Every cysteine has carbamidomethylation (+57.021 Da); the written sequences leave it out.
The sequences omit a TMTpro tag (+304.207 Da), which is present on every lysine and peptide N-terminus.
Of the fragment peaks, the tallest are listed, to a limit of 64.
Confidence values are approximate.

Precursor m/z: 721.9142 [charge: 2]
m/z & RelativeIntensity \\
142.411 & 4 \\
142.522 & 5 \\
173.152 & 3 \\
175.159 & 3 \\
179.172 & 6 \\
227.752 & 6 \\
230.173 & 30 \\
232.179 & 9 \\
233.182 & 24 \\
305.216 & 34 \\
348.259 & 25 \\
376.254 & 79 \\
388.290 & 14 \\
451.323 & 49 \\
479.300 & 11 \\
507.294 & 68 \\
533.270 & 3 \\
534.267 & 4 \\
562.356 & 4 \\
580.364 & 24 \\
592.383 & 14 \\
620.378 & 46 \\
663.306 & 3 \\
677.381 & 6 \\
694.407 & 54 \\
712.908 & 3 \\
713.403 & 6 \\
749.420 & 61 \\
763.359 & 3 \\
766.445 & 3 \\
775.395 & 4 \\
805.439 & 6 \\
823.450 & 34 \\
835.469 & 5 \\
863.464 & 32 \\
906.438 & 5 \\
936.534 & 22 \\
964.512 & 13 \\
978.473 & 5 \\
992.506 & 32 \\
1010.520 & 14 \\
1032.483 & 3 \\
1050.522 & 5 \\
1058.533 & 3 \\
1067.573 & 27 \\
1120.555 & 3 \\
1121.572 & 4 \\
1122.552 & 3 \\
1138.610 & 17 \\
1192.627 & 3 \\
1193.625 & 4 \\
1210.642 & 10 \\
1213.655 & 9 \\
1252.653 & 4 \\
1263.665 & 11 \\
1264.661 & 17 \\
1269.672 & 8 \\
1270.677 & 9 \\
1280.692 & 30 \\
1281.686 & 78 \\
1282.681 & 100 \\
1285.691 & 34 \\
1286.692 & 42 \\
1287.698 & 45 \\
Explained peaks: 451.32 [y1 +K], 580.36 [y2 +E], 694.41 [y3 +N], 823.45 [y4 +E], 936.53 [y5 +L], 1067.57 [y6 +M], 376.25 [b1 +A], 507.29 [b2 +M], 620.38 [b3 +L], 749.42 [b4 +E], 863.46 [b5 +N], 992.51 [b6 +E], 562.36 [y2-18], 677.38 [y3-17], 805.44 [y4-18], 348.26 [a1], 479.30 [a2], 592.38 [a3], 835.47 [a5], 964.51 [a6], 712.91 [parent-18^2], 713.40 [parent-17^2], 305.22 [cleaved tag]
Top candidate: AMLENEK
Probability correct: 99%
Next best: none close
Mods: only the fixed ones
Formula: C50[13C]14H109N11[15N]4O19S
Theoretical neutral mass: 1441.8096 Da
Backbone bonds with an ion: 6 of 6
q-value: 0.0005
Source protein: Moesin (MSN, P26038)
Species: Homo sapiens
Precursor neutral mass: 1441.814 Da
Order not shown by the fragments: none

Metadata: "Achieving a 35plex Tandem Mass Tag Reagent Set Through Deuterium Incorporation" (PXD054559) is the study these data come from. The sample was taken from Homo sapiens. Recorded for this sample: material: cells. Digest: trypsin. Fragmentation was done with HCD.